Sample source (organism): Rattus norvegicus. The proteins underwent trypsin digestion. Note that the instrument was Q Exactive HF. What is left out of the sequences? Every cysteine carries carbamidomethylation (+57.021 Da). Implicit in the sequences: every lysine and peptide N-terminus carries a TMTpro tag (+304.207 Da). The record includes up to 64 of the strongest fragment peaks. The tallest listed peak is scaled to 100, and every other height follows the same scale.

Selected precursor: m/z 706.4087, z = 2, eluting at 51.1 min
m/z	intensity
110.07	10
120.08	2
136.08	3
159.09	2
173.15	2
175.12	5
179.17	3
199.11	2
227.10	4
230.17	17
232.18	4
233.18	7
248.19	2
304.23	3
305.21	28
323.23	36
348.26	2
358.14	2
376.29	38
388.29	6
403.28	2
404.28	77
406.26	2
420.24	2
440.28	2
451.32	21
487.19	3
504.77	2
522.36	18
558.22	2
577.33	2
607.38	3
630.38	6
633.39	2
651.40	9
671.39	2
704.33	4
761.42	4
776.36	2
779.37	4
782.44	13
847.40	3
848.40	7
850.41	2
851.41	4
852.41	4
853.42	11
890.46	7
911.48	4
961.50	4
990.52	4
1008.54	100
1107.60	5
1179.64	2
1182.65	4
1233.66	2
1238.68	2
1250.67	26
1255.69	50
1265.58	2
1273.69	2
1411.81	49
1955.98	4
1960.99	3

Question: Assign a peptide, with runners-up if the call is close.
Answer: VPEMEAK
How sure: 99%

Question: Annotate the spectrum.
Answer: 199.11 = int(PE-CO), 227.10 = int(PE), 305.21 = intact tag, 358.14 = int(PEM), 376.29 = a_1, 404.28 = b_1, 451.32 = y_1, 487.19 = int(PEME), 504.77 = y_6²⁺, 522.36 = y_2, 558.22 = int(PEMEA), 630.38 = b_3, 633.39 = y_3-H2O, 651.40 = y_3, 761.42 = b_4, 782.44 = y_4, 890.46 = b_5, 911.48 = y_5, 961.50 = b_6, 990.52 = y_6-H2O, 1008.54 = y_6, 1411.81 = prec

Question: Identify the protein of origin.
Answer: Testis expressed 2 (Tex2, G3V9L1), residues 280 to 286.